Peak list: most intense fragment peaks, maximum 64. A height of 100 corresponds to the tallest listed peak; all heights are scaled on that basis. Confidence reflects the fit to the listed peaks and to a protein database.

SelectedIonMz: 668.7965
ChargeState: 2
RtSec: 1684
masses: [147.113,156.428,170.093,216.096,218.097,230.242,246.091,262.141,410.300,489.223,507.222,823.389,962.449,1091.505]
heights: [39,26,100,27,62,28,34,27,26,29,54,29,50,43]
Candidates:
* NMENEIVNMDK	99%
Chemical formula: C53H89N15O21S2 | Calculated mass: 1335.5799 Da | Error: -1.1 ppm | Share of listed intensity explained: 54% | Cleavages seen: 5 of 10 | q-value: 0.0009 | Residues whose order the peaks leave open: N1-M2, N4-V7, N8-M9
Marked peaks:
y1 147.113
a2 218.097
b2 246.091
y2 262.141
y4 507.222
y8 962.449
y9 1091.505

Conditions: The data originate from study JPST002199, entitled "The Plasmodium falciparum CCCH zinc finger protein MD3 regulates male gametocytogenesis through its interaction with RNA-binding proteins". Recorded for this sample: organism: Plasmodium falciparum. Proteolytic enzyme: trypsin. Peptides were fragmented with HCD.